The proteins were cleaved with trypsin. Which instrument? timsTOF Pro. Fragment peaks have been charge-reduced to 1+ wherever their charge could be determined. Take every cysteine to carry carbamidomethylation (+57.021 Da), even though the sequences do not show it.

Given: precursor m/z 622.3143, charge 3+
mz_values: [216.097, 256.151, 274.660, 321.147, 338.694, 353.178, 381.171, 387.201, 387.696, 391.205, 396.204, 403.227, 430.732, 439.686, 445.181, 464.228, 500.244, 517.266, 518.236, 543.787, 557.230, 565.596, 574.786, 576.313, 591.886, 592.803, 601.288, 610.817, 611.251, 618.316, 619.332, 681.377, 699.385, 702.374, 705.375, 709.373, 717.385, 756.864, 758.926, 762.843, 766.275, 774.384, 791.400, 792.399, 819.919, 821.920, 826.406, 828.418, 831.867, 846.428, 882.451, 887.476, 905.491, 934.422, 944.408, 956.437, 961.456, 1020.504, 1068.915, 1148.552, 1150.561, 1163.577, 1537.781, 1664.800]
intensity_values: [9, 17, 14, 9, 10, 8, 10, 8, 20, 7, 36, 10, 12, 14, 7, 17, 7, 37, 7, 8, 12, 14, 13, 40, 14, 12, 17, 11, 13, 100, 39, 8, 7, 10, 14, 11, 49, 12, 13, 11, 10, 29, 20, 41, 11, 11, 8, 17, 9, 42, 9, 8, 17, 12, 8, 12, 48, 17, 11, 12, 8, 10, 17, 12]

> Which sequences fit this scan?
{"PVHEIQSLDEVTNLDR": 0.99}

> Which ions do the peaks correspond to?
618.316 -> y5, 717.385 -> y6, 961.456 -> y8, 846.428 -> y7, 576.313 -> b5, 517.266 -> y4, 396.204 -> b7++, 774.384 -> b7-NH3, 791.400 -> b7, 387.696 -> b7-NH3++, 828.418 -> y7-H2O, 601.288 -> y5-NH3, 574.786 -> b10++, 1148.552 -> b10, 403.227 -> y3, 216.097 -> internal-QS, 826.406 -> y14-NH3++, 387.201 -> b7-H2O++, 699.385 -> y6-H2O, 500.244 -> y4-NH3

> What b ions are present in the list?
b5, b7 and b10.

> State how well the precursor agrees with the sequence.
The calculated m/z equals 622.3182; accordingly, the error equals -6.2 ppm.

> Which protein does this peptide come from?
Endoplasmic reticulum resident protein 44 (Erp44, Q9D1Q6), residues 143 to 158.